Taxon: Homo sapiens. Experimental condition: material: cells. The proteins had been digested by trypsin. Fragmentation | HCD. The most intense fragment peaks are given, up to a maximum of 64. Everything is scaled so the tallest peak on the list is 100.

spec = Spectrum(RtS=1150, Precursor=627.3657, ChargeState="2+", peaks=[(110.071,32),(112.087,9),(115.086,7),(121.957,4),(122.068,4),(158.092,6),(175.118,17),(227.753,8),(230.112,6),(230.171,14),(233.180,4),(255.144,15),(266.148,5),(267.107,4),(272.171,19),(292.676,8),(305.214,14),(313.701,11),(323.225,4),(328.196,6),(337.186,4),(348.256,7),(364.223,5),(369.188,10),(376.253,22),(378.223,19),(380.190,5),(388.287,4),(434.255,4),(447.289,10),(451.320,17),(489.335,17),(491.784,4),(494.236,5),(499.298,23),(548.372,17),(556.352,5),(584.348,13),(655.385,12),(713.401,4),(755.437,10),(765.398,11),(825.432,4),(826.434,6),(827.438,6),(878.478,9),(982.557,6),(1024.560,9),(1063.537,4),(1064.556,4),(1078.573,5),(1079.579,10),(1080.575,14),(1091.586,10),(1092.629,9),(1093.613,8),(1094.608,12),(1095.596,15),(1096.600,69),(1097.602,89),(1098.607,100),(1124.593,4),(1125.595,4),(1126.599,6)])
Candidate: [+304.2071]-ALHELNPR - 95%
Modifications: a TMTpro tag on the N-terminus
Elemental formula: C49[13C]7H93N15[15N]2O15
Calculated mass: 1252.7213 Da
Error: -3.5 ppm
Share of listed intensity explained: 32%
Bonds covered: 5 of 7
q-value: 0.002
Species: Homo sapiens
Order taken from the database: H3-E4, L5-N6
Labelled peaks: 110.071 -> immonium H, 112.087 -> immonium R-NH3, 158.092 -> y1-NH3, 175.118 -> y1, 255.144 -> y2-NH3, 272.171 -> y2, 305.214 -> tag ion, 348.256 -> a1, 369.188 -> y3-NH3, 376.253 -> b1, 378.223 -> b4²⁺, 380.190 -> int LHE, 489.335 -> b2, 491.784 -> b6²⁺, 494.236 -> int HELN, 499.298 -> y4, 755.437 -> b4, 765.398 -> y6, 878.478 -> y7, 982.557 -> b6